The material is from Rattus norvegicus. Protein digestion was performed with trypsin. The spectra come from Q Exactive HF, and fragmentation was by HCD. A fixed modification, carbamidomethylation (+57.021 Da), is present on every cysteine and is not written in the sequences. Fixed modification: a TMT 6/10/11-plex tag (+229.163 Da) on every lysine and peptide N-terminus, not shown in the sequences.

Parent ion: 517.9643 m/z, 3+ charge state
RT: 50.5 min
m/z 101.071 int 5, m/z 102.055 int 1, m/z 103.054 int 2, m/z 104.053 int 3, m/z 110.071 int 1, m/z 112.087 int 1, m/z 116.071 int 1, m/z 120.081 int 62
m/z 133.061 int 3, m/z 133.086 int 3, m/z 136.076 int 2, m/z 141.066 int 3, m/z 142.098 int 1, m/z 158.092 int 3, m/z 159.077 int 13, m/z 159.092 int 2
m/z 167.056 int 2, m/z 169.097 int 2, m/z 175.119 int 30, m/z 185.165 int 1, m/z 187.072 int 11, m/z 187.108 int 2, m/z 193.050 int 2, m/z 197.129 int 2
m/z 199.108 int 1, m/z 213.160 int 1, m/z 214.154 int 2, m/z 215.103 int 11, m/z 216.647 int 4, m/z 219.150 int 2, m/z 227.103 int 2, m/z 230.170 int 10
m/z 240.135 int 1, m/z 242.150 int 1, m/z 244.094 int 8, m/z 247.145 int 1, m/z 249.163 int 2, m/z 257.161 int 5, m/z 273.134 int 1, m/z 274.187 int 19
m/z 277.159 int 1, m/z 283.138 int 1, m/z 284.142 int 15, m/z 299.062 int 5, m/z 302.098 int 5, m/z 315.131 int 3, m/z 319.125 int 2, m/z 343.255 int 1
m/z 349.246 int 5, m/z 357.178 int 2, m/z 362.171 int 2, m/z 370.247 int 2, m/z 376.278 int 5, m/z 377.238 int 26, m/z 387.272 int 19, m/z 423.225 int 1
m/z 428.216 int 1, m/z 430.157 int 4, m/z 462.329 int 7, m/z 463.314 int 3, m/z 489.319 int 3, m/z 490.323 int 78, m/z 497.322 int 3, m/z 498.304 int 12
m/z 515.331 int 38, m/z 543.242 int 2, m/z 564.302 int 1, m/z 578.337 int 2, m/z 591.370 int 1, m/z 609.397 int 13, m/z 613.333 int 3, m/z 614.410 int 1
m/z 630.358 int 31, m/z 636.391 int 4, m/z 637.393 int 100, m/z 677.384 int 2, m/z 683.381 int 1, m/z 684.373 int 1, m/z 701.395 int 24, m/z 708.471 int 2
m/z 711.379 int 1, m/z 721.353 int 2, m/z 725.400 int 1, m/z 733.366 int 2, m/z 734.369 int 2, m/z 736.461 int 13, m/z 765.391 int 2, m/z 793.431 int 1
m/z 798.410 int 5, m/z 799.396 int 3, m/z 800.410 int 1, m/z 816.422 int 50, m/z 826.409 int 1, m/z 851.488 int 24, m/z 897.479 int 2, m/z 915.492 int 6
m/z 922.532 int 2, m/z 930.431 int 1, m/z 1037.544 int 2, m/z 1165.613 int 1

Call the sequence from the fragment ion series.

Taking the precursor at m/z 517.9643 with its charge of 3+, we get a neutral mass of 1550.871 Da.

Series: y; read from: C-terminus; start: water plus a proton (19.018):
y1 175.119: +156.101 = R
y2 274.187: +99.068 = V
y3 387.272: +113.085 = L/I
y4 515.331: +128.059 = Q
y5 630.358: +115.027 = D
y6 701.395: +71.037 = A
y7 816.422: +115.027 = D
y8 915.492: +99.070 = V
Beyond the last y ion, up to the whole peptide (MH+): 636.39 = a gap, not read here

Starting from a proton (1.007), the b series reads from the N-terminus:
b1 377.238: +376.231 = F with the terminal +229.16
b2 490.323: +113.085 = L/I
b3 637.393: +147.070 = F
b4 736.461: +99.068 = V
b5 851.488: +115.027 = D
b6 922.532: +71.044 = A
b7 1037.544: +115.012 = D
b8 1165.613: +128.069 = Q
MH+ - H2O - last b ion: 368.25 = a gap, not read here

The match is the peptide FLFVDADQIVR. Its calculated mass is 1550.866 Da. Telling L from I takes more than these masses.

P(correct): 99%
Assigned peaks: 175.12 (y1), 274.19 (y2), 387.27 (y3), 515.33 (y4), 630.36 (y5), 701.40 (y6), 816.42 (y7), 915.49 (y8), 377.24 (b1), 490.32 (b2), 637.39 (b3), 736.46 (b4), 851.49 (b5), 922.53 (b6), 1037.54 (b7), 1165.61 (b8), 158.09 (y1-NH3), 257.16 (y2-NH3), 370.25 (y3-NH3), 497.32 (y4-H2O), 498.30 (y4-NH3), 613.33 (y5-NH3), 683.38 (y6-H2O), 684.37 (y6-NH3), 798.41 (y7-H2O), 799.40 (y7-NH3), 897.48 (y8-H2O), 349.25 (a1), 462.33 (a2), 609.40 (a3), 708.47 (a4), 159.08 (internal DA-CO), 185.17 (internal IV-CO), 187.07 (internal DA), 187.11 (internal VD-CO), 213.16 (internal IV), 214.15 (internal QI-CO), 215.10 (internal VD), 219.15 (internal FV-CO), 242.15 (internal QI), 244.09 (internal DQ), 247.15 (internal FV), 302.10 (internal DAD), 315.13 (internal ADQ), 357.18 (internal DQI), 362.17 (internal FVD), 428.22 (internal ADQI), 430.16 (internal DADQ), 101.07 (Imm-Q), 112.09 (Imm-R-NH3), 120.08 (Imm-F), 230.17 (whole tag)